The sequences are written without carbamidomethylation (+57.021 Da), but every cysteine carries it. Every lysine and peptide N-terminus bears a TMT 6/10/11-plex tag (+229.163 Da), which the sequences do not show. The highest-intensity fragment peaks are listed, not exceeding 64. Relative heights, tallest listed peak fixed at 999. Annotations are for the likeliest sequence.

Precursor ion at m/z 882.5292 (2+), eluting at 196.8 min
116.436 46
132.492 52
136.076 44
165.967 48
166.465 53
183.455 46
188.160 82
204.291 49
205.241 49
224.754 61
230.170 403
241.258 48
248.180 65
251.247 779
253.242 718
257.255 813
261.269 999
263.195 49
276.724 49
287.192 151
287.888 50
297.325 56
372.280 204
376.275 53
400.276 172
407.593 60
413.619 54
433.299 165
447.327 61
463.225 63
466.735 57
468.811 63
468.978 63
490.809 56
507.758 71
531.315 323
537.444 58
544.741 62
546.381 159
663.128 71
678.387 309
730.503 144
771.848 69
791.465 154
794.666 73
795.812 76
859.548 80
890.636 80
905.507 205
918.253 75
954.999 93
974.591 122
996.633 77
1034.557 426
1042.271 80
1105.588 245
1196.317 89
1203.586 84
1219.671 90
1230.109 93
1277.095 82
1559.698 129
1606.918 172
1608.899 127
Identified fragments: 376.28 = y1 +K, 433.30 = y2 +G, 546.38 = y3 +L, 730.50 = y5 +AI, 859.55 = y6 +E, 287.19 = b1 +G, 400.28 = b2 +I, 531.32 = b3 +M, 678.39 = b4 +F, 791.47 = b5 +L, 905.51 = b6 +N, 1034.56 = b7 +E, 1105.59 = b8 +A, 372.28 = a2, 230.17 = tag ion
Possible peptides:
- GIMFLNEAILGK | 0.99
Molecular formula: C76[13C]8H140N16[15N]2O20S | Matched intensity: 33% | Backbone bonds with an ion: 11 of 11 | Protein match: Poly [ADP-ribose] polymerase (MGAL_10B072802, A0A8B6CNC1) | Location: 431-442 | Species: Mytilus galloprovincialis | Measured neutral mass: 1763.044 Da

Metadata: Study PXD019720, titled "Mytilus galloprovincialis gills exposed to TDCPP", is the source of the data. The specimen is from Mytilus galloprovincialis. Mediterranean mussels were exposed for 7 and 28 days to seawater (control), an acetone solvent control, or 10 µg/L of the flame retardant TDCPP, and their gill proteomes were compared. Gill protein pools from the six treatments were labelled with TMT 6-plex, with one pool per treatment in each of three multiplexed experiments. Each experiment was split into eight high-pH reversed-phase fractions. Sample details: run type: fraction series; material: gills; mixed conditions: control, solvent control (acetone) and TDCPP 10 µg/L at 7 and 28 days; extract: high pH reversed-phase peptide fraction; fraction: fraction 8. The peptides result from digestion with trypsin. Instrument of acquisition: LTQ Orbitrap Elite.